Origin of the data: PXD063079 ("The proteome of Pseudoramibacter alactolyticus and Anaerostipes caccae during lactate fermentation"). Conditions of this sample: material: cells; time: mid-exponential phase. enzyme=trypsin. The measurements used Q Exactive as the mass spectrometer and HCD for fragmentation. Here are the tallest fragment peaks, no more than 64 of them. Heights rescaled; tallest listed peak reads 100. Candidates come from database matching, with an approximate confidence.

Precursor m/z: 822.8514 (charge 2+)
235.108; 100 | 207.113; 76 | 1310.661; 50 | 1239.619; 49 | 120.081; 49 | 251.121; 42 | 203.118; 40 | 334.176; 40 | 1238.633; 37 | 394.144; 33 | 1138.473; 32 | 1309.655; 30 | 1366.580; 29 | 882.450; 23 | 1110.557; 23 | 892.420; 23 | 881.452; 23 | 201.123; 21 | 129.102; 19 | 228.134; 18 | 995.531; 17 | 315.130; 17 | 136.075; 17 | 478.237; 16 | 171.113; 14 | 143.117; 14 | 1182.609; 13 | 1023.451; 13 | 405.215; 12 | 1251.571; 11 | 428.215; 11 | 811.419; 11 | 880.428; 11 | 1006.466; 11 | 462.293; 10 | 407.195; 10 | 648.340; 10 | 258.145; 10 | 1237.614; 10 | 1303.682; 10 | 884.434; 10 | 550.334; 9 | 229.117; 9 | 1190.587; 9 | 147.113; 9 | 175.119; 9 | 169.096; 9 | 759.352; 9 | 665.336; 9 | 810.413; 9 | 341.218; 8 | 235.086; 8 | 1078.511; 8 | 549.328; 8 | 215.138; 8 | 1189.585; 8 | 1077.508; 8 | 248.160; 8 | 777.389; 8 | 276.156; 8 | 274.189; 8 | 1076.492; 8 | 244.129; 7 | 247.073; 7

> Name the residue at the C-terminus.
Lysine, symbol K.

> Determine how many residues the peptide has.
14 residues.

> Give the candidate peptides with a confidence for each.
1. FMDIDMDEGLAMEK (prob. 0.99)

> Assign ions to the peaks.
  120.081 imm F
  129.102 y1-H2O
  147.113 y1
  251.121 a2
  258.145 y2-H2O
  276.156 y2
  394.144 b3
  407.195 y3
  478.237 y4
  648.340 y6
  777.389 y7
  892.420 y8
  1023.451 y9
  1138.473 y10
  1251.571 y11
  1366.580 y12

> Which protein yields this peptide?
ATP-dependent 6-phosphofructokinase (pfkA, B0MAK6, Anaerostipes caccae), residues 301 to 314.

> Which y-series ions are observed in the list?
y1, y2, y3, y4, y6, y7, y8, y9, y10, y11 and y12.